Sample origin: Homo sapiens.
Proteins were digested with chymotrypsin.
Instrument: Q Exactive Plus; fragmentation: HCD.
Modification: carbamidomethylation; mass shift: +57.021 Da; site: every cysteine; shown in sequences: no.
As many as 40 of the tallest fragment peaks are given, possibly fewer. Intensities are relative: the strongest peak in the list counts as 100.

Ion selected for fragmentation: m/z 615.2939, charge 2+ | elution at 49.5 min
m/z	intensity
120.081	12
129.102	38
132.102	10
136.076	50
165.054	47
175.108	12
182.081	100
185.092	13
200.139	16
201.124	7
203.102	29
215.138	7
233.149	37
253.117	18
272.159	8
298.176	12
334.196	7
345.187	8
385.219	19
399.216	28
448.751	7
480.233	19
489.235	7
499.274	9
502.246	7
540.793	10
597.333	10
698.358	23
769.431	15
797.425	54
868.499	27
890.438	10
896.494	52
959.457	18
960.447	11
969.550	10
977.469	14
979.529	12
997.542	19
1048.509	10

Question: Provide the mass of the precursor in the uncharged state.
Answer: 1228.573 Da, found by subtracting 1.00728 from the m/z and multiplying the difference by 2.

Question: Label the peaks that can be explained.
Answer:
182.081: y1 +Y
253.117: y2 +A
200.139: b2 +AK
345.187: b6(2+)
890.438: b8 +SN
977.469: b9 +S
489.235: b9(2+)
1048.509: b10 +A
959.457: b9-18
960.447: b9-17
480.233: b9-18(2+)
120.081: imm. F
136.076: imm. Y

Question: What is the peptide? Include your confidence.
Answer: AKINFDSNSAY [99%]

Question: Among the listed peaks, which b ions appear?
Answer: b2, b6, b8, b9 and b10.

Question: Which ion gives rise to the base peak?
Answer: m/z: 182.081 | Ion: y1 | Description: the last residue (Y), charge 1+